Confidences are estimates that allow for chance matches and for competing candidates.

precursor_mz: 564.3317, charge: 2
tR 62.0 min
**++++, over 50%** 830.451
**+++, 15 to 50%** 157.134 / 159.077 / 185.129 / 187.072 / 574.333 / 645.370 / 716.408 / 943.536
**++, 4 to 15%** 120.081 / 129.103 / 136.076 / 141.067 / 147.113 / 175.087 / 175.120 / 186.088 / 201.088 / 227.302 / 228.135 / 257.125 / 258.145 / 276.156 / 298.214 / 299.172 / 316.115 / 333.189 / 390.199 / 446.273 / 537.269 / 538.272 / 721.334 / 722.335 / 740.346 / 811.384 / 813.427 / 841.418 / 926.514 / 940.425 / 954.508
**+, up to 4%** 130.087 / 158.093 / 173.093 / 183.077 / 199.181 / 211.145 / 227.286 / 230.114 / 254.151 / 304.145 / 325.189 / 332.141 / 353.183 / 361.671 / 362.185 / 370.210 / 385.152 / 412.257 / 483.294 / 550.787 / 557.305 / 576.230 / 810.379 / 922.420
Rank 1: ALINAAQLSAR
How sure: 0.99
Modifications: none; Molecular formula: C48H86N16O15; Calculated monoisotopic mass: 1126.6459 Da; Precursor error: +2.6 ppm; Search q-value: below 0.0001; Stretches of unproven order: A1-L2, S9-A10
Peak assignments: 175.120 is y1+ | 333.189 is y3+ | 446.273 is y4+ | 574.333 is y5+ | 645.370 is y6+ | 716.408 is y7+ | 830.451 is y8+ | 943.536 is y9+ | 185.129 is b2+ | 298.214 is b3+ | 412.257 is b4+ | 483.294 is b5+ | 158.093 is y1-NH3+ | 557.305 is y5-NH3+ | 813.427 is y8-NH3+ | 926.514 is y9-NH3+ | 157.134 is a2+ | 141.067 is SA-H2O internal | 159.077 is SA internal | 186.088 is NA internal | 228.135 is IN internal | 257.125 is NAA internal | 299.172 is INA internal | 370.210 is INAA internal

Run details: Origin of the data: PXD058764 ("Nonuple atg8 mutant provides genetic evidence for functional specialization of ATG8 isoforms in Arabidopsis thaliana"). Origin (species): Arabidopsis thaliana. For digestion, trypsin was used. The instrument in this experiment was Orbitrap Exploris 480; ions were fragmented by HCD.